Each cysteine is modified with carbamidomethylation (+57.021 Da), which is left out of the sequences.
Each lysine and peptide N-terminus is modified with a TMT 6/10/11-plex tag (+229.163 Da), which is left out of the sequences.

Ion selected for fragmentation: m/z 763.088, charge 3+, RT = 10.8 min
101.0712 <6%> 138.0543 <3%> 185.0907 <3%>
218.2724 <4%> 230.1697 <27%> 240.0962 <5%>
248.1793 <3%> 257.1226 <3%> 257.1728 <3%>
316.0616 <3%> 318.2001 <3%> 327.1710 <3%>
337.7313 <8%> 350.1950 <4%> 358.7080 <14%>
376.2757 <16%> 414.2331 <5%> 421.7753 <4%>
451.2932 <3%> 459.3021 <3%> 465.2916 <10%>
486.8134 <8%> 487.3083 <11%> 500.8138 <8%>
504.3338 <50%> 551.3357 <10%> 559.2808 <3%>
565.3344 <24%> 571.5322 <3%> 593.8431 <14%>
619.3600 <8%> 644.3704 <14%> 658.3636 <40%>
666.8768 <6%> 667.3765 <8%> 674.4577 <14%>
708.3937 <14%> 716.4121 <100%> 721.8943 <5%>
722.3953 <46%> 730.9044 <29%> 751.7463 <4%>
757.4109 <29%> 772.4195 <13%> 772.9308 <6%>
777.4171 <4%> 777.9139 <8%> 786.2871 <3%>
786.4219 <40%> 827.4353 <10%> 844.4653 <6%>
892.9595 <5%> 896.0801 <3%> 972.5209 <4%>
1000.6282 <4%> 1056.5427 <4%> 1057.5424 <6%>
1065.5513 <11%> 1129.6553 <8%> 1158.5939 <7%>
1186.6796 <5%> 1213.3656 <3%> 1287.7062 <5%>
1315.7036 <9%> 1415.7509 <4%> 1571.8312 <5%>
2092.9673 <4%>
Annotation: 376.2757 -> y1+ +K, 504.3338 -> y2+ +Q, 619.3600 -> y3+ +D, 716.4121 -> y4+ +P, 358.7080 -> y4++, 844.4653 -> y5+ +Q, 972.5209 -> y6+ +Q, 1158.5939 -> y8+ +GE, 674.4577 -> b2+ +SK, 337.7313 -> b2++, 421.7753 -> b4++ +PA, 465.2916 -> b5++ +S, 1000.6282 -> b6+ +A, 500.8138 -> b6++, 1129.6553 -> b7+ +E, 565.3344 -> b7++, 1186.6796 -> b8+ +G, 593.8431 -> b8++, 1315.7036 -> b9+ +E, 658.3636 -> b9++, 722.3953 -> b10++ +Q, 1571.8312 -> b11+ +Q, 786.4219 -> b11++, 487.3083 -> y2-NH3+, 350.1950 -> y4-NH3++, 827.4353 -> y5-NH3+, 414.2331 -> y5-NH3++, 777.4171 -> b11-H2O++, 777.9139 -> b11-NH3++, 757.4109 -> p-NH3+++, 257.1226 -> internal QQ, 101.0712 -> Q immonium, 230.1697 -> tag ion
Sequence: SKPASAEGEQQPDQK 99%
PTMs: only the fixed ones; Chemical formula: C89[13C]12H166N23[15N]3O33; Share of listed intensity explained: 72%; Bonds covered: 12 of 14; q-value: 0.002; Organism: Gallus gallus; Termini: one end was not made by the enzyme; Order not shown by the fragments: S1-K2, P3-A4

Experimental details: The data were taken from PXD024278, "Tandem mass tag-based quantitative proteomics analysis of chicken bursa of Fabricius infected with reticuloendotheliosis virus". Species: Gallus gallus. Sample conditions: strain: specific-pathogen-free chicken; material: bursa of Fabricius; fraction: 5. Proteins were digested with trypsin. Instrument: Q Exactive Plus, HCD.